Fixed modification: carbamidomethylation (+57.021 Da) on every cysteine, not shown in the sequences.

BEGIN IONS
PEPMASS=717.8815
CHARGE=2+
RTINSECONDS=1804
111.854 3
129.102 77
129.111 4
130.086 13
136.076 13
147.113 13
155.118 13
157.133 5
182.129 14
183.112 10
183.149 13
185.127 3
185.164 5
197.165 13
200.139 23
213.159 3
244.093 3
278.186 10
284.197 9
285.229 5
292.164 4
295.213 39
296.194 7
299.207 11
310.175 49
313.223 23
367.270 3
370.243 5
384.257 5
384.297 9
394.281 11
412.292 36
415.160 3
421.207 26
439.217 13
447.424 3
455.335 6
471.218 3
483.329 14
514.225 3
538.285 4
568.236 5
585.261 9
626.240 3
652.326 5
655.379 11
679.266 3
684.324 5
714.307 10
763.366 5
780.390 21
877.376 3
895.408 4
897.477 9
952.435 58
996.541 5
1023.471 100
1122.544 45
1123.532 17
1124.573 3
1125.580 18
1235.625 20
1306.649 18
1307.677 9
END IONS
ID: KAIVAGDQNVEYK
Probability correct: 99%
PTMs: none
Formula: C63H103N17O21
Calculated monoisotopic mass: 1433.7514 Da
Explained intensity: 83%
Bond coverage: 12 of 12
From protein: Four and a half LIM domains protein 1 (FHL1, Q13642)
Protein positions: 106-118
Taxon: Homo sapiens
Neutral mass: 1433.748 Da
What each peak is: 129.102 is y1-H2O; 130.086 is y1-NH3; 136.076 is immonium Y; 147.113 is y1; 157.133 is int(AI-CO); 182.129 is b2-H2O; 183.112 is b2-NH3; 185.127 is int(AI); 185.164 is int(IV-CO); 200.139 is b2; 213.159 is int(IV); 244.093 is int(DQ); 284.197 is int(AIV); 285.229 is a3; 292.164 is y2-H2O; 295.213 is b3-H2O; 296.194 is b3-NH3; 310.175 is y2; 313.223 is b3; 384.297 is a4; 394.281 is b4-H2O; 412.292 is b4; 421.207 is y3-H2O; 439.217 is y3; 455.335 is a5; 471.218 is int(QNVE); 483.329 is b5; 538.285 is y4; 652.326 is y5; 655.379 is b7; 763.366 is y6-NH3; 780.390 is y6; 895.408 is y7; 897.477 is b9; 952.435 is y8; 996.541 is b10; 1023.471 is y9; 1122.544 is y10; 1125.580 is b11; 1235.625 is y11; 1306.649 is y12

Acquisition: The biological material was derived from Homo sapiens. Dissociation method: HCD.